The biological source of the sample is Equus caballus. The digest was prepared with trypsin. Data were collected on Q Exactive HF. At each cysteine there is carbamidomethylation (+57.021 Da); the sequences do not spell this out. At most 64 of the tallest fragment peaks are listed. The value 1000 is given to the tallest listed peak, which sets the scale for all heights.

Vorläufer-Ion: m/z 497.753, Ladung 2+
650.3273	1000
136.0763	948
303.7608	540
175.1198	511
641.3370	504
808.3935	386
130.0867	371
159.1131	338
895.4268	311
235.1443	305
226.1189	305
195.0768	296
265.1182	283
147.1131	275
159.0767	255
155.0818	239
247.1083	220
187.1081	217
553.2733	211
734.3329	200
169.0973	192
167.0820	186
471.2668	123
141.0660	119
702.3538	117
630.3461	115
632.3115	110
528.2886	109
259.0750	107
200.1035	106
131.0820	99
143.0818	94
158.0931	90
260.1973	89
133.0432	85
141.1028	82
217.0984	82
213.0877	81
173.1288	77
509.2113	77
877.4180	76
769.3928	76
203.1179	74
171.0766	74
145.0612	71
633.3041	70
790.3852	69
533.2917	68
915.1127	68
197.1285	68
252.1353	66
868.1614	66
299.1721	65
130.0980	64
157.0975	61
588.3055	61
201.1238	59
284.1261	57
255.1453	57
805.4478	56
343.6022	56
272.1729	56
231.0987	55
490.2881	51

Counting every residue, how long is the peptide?
Number of residues: 10.

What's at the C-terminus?
That is arginine (R).

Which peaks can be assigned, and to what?
175.12 = y1 +R, 553.27 = y5, 650.33 = y6 +P, 808.39 = y8 +GT, 895.43 = y9 +S, 187.11 = b2 +VS, 158.09 = y1-NH3, 632.31 = y6-H2O, 633.30 = y6-NH3, 790.39 = y8-H2O, 877.42 = y9-H2O, 169.10 = b2-H2O, 226.12 = b3-H2O, 159.11 = a2

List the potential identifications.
{"VSGTPSSGFR": "almost certain, 99%"}

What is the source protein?
Neurofilament medium polypeptide (NEFM, F6ZB48), residues 27 to 36.

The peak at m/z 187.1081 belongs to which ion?
The ion b2 accounts for m/z 187.1081: the first 2 residues (VS), charge 1+.